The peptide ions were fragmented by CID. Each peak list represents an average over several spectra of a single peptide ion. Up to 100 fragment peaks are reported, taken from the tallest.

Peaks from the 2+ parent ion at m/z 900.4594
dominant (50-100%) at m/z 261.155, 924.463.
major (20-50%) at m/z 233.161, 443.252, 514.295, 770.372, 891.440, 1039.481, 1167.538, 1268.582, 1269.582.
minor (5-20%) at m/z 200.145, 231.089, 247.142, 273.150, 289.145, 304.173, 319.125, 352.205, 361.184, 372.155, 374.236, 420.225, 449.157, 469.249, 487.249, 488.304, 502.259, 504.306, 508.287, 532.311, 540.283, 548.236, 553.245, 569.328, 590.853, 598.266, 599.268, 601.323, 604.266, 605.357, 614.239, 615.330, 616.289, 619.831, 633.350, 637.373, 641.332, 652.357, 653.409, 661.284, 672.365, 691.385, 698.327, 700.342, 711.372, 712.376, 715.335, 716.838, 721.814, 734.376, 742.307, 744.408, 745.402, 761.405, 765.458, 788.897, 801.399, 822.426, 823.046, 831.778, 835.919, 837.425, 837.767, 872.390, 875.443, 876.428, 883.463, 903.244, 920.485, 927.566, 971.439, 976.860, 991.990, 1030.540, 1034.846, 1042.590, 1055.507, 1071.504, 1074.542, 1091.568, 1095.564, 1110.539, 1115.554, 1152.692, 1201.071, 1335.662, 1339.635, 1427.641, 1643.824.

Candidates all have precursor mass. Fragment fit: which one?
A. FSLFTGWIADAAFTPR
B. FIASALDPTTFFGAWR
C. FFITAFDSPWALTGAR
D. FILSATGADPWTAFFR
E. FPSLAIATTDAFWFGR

D, which is FILSATGADPWTAFFR. Compare the matched b and y ions: 0 for A, 3 for B, 0 for C, 16 for D and 1 for E.

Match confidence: 99%
Identified fragments:
233.161 a2
261.155 b2
304.173 y2-H2O
374.236 b3
443.252 b4-H2O
469.249 y3
504.306 a5
514.295 b5-H2O
532.311 b5
540.283 y4
605.357 a6
615.330 b6-H2O
633.350 b6
641.332 y5
672.365 b7-H2O
761.405 b8
770.372 y14++
876.428 b9
891.440 parent-H2O++
924.463 y7
1039.481 y8
1110.539 y9
1167.538 y10
1268.582 y11
1269.582 y11 13C
1339.635 y12